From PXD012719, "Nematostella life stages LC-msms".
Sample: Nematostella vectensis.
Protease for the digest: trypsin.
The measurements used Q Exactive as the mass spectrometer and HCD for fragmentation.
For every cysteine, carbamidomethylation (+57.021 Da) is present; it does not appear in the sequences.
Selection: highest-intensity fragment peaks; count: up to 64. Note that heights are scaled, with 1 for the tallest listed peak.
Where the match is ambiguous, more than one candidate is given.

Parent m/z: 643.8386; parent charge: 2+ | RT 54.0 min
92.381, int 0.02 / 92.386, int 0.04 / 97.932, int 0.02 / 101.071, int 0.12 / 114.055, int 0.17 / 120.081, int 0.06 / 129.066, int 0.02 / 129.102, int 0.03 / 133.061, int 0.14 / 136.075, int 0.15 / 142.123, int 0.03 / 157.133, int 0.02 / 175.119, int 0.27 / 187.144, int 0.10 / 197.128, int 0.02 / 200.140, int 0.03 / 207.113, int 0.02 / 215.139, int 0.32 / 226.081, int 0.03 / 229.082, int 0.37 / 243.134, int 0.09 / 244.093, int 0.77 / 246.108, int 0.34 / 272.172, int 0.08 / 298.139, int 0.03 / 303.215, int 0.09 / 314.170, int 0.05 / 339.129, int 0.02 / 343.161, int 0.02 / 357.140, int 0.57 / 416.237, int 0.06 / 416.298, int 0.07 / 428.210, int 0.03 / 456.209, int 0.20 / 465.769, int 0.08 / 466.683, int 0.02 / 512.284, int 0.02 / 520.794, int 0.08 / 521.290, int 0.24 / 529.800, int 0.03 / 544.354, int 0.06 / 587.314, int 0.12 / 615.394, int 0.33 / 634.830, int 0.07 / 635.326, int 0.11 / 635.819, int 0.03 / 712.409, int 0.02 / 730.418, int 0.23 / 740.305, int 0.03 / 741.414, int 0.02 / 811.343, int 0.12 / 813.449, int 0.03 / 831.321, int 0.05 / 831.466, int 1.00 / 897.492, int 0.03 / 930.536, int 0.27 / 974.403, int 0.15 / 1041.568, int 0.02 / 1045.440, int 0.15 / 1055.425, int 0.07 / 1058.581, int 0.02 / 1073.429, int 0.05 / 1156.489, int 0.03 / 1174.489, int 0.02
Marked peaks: {"101.071": "Imm-Q", "114.055": "b1", "175.119": "y1", "229.082": "b2", "244.093": "internal DQ", "303.215": "y2", "339.129": "b3-H2O", "343.161": "internal DQV", "357.140": "b3", "416.237": "y7^2", "416.298": "y3", "428.210": "a4", "456.209": "b4", "465.769": "y8^2", "520.794": "y9-H2O^2", "521.290": "y9-NH3^2", "529.800": "y9^2", "544.354": "y4", "587.314": "y10^2", "615.394": "y5", "634.830": "prec-H2O^2", "635.326": "prec-NH3^2", "712.409": "y6-H2O", "730.418": "y6", "813.449": "y7-H2O", "831.466": "y7", "930.536": "y8", "1041.568": "y9-NH3", "1058.581": "y9"}
Peptide: [+42.0106]-ADQVTDAQIKR (confidence 0.99)
Precursor mass error: +0.0 ppm; Matched intensity: 69%; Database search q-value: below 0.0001; Protein match: 40S ribosomal protein S15 (NEMVEDRAFT_v1g181408, A7RS93); Residues: 2-12; Species: Nematostella vectensis; Precursor neutral mass: 1285.663 Da; Residues the ladder does not order: none